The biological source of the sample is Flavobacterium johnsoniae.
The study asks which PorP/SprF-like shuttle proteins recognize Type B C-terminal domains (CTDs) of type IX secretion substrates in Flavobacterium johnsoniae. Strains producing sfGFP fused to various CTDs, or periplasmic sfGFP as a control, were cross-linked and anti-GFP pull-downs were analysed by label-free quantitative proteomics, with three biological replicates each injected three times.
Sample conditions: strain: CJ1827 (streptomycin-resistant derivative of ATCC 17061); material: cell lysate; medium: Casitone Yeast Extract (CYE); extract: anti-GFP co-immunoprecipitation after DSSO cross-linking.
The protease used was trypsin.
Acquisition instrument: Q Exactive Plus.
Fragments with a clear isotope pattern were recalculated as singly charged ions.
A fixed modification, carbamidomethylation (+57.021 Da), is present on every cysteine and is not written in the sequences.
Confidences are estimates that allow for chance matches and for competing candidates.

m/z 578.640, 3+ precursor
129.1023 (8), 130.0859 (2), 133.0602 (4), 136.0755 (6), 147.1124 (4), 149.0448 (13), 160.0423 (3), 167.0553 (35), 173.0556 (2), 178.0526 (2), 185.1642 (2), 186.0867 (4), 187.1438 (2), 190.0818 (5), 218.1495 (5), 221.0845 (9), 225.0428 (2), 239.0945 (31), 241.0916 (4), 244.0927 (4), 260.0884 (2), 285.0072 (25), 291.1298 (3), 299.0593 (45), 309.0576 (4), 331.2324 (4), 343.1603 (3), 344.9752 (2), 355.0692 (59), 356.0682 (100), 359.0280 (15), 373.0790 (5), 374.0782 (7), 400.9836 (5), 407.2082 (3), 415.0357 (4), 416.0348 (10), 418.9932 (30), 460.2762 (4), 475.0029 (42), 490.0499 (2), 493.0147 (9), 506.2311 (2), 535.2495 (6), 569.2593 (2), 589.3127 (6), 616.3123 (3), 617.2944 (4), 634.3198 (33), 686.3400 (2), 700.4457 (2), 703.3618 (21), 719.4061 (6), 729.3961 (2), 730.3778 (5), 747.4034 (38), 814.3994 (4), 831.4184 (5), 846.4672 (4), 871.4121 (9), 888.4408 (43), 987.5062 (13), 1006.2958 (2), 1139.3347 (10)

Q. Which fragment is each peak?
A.
- y1-H2O, 129.1023
- y1-NH3, 130.0859
- imm Y, 136.0755
- y1, 147.1124
- y2, 218.1495
- y3, 331.2324
- internal NEV, 343.1603
- y7-H2O++, 407.2082
- y4, 460.2762
- b4, 535.2495
- y5, 589.3127
- b5-H2O, 616.3123
- b5-NH3, 617.2944
- b5, 634.3198
- y6-NH3, 686.3400
- y6, 703.3618
- a6, 719.4061
- b6-H2O, 729.3961
- b6-NH3, 730.3778
- b6, 747.4034
- y7-NH3, 814.3994
- y7, 831.4184
- b7, 846.4672
- y8-NH3, 871.4121
- y8, 888.4408
- y9, 987.5062

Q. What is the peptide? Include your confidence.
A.
1) KYNEVLVGQNEELAK (99%)

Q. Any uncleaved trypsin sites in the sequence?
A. After K1; 1 in total.

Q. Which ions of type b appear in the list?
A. b4, b5, b6 and b7.

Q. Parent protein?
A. Chromosome partitioning protein ParA (BKM63_22040, A0A1J7CIU8), residues 147 to 161; number of other genes with the same peptide: 1.